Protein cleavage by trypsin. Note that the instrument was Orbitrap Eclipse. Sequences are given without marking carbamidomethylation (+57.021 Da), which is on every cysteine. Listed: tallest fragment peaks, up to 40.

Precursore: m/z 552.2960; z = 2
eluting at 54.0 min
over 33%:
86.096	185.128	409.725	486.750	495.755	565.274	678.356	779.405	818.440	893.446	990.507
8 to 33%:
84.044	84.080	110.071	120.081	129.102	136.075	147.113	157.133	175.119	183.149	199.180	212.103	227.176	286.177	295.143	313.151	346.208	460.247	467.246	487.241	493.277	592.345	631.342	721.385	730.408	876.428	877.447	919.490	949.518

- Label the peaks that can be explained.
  {"84.04": "immonium E-H2O", "86.10": "immonium L/I", "120.08": "immonium F", "175.12": "y1", "183.15": "a2", "212.10": "int PN", "295.14": "int PNT-H2O", "313.15": "int PNT", "486.75": "y8-H2O^2", "487.24": "y8-NH3^2", "495.76": "y8^2", "565.27": "y4", "678.36": "y5", "779.41": "y6", "876.43": "y7-NH3", "893.45": "y7", "990.51": "y8"}

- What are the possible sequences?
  {"LPNTIFNER": "99%"}

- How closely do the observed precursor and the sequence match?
  Error in ppm: +0.3 (calculated m/z 552.2958).

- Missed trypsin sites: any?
  No site was missed.

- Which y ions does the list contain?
  y1, y4, y5, y6, y7 and y8.

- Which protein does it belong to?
  C2 domain-containing protein (TGME49_203240, S8GE76), residues 189 to 197.